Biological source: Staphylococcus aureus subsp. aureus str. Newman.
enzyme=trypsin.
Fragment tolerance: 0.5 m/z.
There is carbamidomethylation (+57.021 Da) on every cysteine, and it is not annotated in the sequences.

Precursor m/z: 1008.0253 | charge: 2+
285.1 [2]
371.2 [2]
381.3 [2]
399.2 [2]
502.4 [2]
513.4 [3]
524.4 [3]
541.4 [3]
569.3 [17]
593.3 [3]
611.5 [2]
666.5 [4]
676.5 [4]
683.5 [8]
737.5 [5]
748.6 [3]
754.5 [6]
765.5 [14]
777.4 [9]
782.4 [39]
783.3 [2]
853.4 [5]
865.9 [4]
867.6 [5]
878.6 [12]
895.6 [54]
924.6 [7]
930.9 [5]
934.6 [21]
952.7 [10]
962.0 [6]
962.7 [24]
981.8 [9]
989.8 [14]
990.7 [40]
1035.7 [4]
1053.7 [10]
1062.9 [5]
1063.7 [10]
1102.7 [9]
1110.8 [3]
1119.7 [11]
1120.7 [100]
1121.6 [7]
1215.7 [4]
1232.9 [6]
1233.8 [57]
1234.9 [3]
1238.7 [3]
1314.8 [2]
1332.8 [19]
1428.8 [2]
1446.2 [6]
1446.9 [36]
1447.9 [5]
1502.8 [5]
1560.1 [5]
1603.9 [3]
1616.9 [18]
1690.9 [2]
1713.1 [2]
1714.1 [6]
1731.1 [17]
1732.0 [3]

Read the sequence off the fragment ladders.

Converting the precursor at m/z 1008.0253 (2+) to neutral mass gives 2014.036 Da.

The y series is read from the C-terminus and starts from water plus a proton (19.018):
y? 513.4: +494.4 = unidentified residues
y? 676.5: +163.1 = Y
y? 777.4: +100.9 = T
y? 962.7: +185.3 = a gap, perhaps A + N, or G + K/Q
y? 1063.7: +101.0 = T
y? 1120.7: +57.0 = G
y? 1233.8: +113.1 = L/I
y? 1332.8: +99.0 = V
y? 1446.9: +114.1 = N
y? 1560.1: +113.2 = L/I
y? 1616.9: +56.8 = G
y? 1731.1: +114.2 = N
Delta mass, final y ion to intact peptide (MH+): 283.9 = a gap, perhaps F + H, or H + M(+15.99), or K/Q + R

Stepping through the b ions from the N-terminus, beginning from a proton (1.007):
b2 285.1: +284.1 = a gap, perhaps F + H, or H + M(+15.99), or K/Q + R
b3 399.2: +114.1 = N
b5 569.3: +170.1 = a gap, perhaps A + V, or G + L/I
b6 683.5: +114.2 = N
b7 782.4: +98.9 = V
b8 895.6: +113.2 = L/I
b9 952.7: +57.1 = G
b10 1053.7: +101.0 = T
b11 1110.8: +57.1 = G
b12 1238.7: +127.9 = K/Q
b14 1502.8: +264.1 = a gap, perhaps T + Y
b15 1603.9: +101.1 = T
b16 1690.9: +87.0 = S
Final b -> MH+ less water: 306.1 = unidentified residues

From these steps alone: <gap 284.1>NGLNVLGTG(K/Q)TYTS<gap 306.1>. Any L could be I.

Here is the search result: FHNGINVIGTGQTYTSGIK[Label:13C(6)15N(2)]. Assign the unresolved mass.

Gap 284.1 -> FH (284.127)
Gap 306.1 -> GIK[Label:13C(6)15N(2)] (306.215)
Whole peptide: calculated 2014.036 Da, measured 2014.036.

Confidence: 0.99
Peak annotations: b2 (285.1), a3 (371.2), b3-H2O (381.3), b3 (399.2), y5 (513.4), a5 (541.4), b5 (569.3), b6-NH3 (666.5), y6 (676.5), b6 (683.5), a7 (754.5), b7-NH3 (765.5), y7 (777.4), b7 (782.4), b7 M+1 (783.3), a8 (867.6), b8-NH3 (878.6), b8 (895.6), a9 (924.6), b9-H2O or y18(2+) (934.6), b9 (952.7), y9 (962.7), b10-H2O (1035.7), b10 (1053.7), y10 (1063.7), y11-H2O (1102.7), b11 (1110.8), y11 (1120.7), y11 M+1 (1121.6), y12-H2O (1215.7), y12 (1233.8), y12 M+1 (1234.9), b12 (1238.7), y13-H2O (1314.8), y13 (1332.8), y14-H2O (1428.8), y14 (1446.9), y14 M+1 (1447.9), b14 (1502.8), y15 (1560.1), b15 (1603.9), y16 (1616.9), b16 (1690.9), y17-H2O (1713.1), y17-NH3 (1714.1), y17 (1731.1), y17 M+1 (1732.0)